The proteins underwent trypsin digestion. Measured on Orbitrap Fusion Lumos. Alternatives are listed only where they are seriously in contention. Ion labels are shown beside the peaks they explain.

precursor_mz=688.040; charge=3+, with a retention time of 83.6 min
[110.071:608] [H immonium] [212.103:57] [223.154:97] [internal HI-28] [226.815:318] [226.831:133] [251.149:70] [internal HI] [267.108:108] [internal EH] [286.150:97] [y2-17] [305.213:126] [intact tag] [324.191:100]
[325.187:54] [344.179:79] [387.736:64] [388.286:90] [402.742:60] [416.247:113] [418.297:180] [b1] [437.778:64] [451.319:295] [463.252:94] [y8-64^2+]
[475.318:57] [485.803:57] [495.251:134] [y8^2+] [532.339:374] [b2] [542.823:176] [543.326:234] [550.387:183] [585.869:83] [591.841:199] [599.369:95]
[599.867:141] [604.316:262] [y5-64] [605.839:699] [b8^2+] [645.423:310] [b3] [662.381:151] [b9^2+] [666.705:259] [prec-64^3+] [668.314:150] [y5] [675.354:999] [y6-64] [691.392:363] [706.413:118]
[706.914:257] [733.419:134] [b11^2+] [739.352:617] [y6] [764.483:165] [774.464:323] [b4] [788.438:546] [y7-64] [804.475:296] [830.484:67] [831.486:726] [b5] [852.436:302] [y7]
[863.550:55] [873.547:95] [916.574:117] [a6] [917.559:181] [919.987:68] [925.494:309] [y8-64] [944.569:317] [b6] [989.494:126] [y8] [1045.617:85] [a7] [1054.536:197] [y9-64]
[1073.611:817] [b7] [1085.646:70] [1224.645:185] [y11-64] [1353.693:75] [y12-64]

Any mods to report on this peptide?
Yes, namely a TMTpro tag on the N-terminus and oxidation on M13.

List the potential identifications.
[TMTpro]-LNLEGLEHIAAFM[Oxidation]QR
Probability: 0.99

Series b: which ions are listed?
b1, b2, b3, b4, b5, b6, b7, b8, b9 and b11.